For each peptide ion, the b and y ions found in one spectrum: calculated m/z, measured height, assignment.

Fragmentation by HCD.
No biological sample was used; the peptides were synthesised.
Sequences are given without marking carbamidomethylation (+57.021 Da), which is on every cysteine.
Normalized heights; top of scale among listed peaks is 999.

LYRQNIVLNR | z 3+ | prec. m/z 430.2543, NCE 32
- 175.119 301 "y1+"
- 201.627 7 "y3++"
- 217.132 5 "b3++"
- 251.161 8 "y4++"
- 277.155 19 "b2+"
- 281.161 11 "b4++"
- 289.162 144 "y2+"
- 338.182 88 "b5++"
- 394.724 24 "b6++"
- 402.246 969 "y3+"
- 433.256 66 "b3+"
- 501.314 999 "y4+"
- 506.804 224 "y8++"
- 561.314 76 "b4+"
- 588.336 526 "y9++"
- 614.398 58 "y5+"
- 675.357 646 "b5+"
- 728.441 20 "y6+"
- 788.441 109 "b6+"
- 856.500 23 "y7+"
- 887.510 16 "b7+"

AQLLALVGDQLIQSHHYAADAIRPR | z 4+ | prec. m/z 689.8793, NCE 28
- 175.119 29 "y1+"
- 200.103 999 "b2+"
- 271.182 4 "y4++"
- 272.172 61 "y2+"
- 306.701 142 "y5++"
- 313.187 757 "b3+"
- 364.214 15 "y6++"
- 399.733 11 "y7++"
- 426.271 137 "b4+"
- 428.273 14 "y3+"
- 435.251 26 "y8++"
- 497.308 159 "b5+"
- 507.927 16 "y13+++"
- 516.783 59 "y9++"
- 541.357 9 "y4+"
- 545.622 62 "y14+++"
- 583.317 28 "y15+++"
- 585.312 94 "y10++"
- 610.392 120 "b6+"
- 612.394 75 "y5+"
- 626.003 78 "y16+++"
- 653.842 80 "y11++"
- 664.345 160 "y17+++"
- 677.365 43 "b19+++"
- 683.352 987 "y18+++"
- 697.358 233 "y12++"
- 709.461 43 "b7+"
- 716.375 902 "y19+++"
- 727.421 17 "y6+"
- 754.070 482 "y20+++"
- 761.387 389 "y13++"
- 777.749 527 "y21+++"
- 815.443 225 "y22+++"
- 817.929 410 "y14++"
- 853.138 122 "y23+++"
- 874.471 189 "y15++"
- 881.509 13 "b9+"
- 938.500 152 "y16++"
- 996.014 108 "y17++"
- 1009.568 43 "b10+"
- 1024.525 732 "y18++"
- 1074.059 289 "y19++"
- 1130.601 57 "y20++"
- 1166.120 80 "y21++"

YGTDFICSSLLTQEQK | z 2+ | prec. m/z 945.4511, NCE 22
- 147.113 55 "y1+"
- 221.092 13 "b2+"
- 275.171 98 "y2+"
- 322.140 22 "b3+"
- 404.214 133 "y3+"
- 437.167 172 "b4+"
- 532.273 180 "y4+"
- 584.235 184 "b5+"
- 633.320 412 "y5+"
- 697.319 315 "b6+"
- 746.404 233 "y6+"
- 835.409 63 "y14++"
- 857.350 99 "b7+"
- 859.488 137 "y7+"
- 863.919 64 "y15++"
- 944.382 69 "b8+"
- 946.520 205 "y8+"
- 1031.414 55 "b9+"
- 1033.552 394 "y9+"
- 1144.498 122 "b10+"
- 1193.583 999 "y10+"
- 1257.582 166 "b11+"
- 1306.667 408 "y11+"
- 1358.630 66 "b12+"
- 1453.736 151 "y12+"
- 1486.688 68 "b13+"
- 1568.762 55 "y13+"
- 1615.731 54 "b14+"
- 1743.789 27 "b15+"

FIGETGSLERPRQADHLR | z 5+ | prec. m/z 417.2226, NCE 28
- 175.119 39 "y1+"
- 261.160 35 "b2+"
- 288.203 17 "y2+"
- 383.551 26 "y9+++"
- 425.262 62 "y3+"
- 493.271 49 "y12+++"
- 496.773 20 "y8++"
- 512.278 314 "y13+++"
- 540.289 99 "y4+"
- 545.961 999 "y14+++"
- 574.823 12 "y9++"
- 588.975 49 "y15+++"
- 607.982 298 "y16+++"

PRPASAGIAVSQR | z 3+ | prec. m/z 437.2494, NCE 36
- 175.119 182 "y1+"
- 195.608 3 "y3++"
- 211.629 4 "b4++"
- 245.143 3 "y4++"
- 254.161 152 "b2+"
- 255.145 22 "b5++"
- 290.664 43 "b6++"
- 303.178 49 "y2+"
- 319.174 74 "b7++"
- 375.716 11 "b8++"
- 390.210 526 "y3+"
- 411.235 5 "b9++"
- 422.251 25 "b4+"
- 489.278 425 "y4+"
- 509.283 82 "b5+"
- 560.315 772 "y5+"
- 568.315 3 "b12++"
- 580.320 57 "b6+"
- 637.342 999 "b7+"
- 673.399 39 "y6+"
- 730.421 50 "y7+"
- 750.426 124 "b8+"
- 801.458 4 "y8+"
- 821.463 62 "b9+"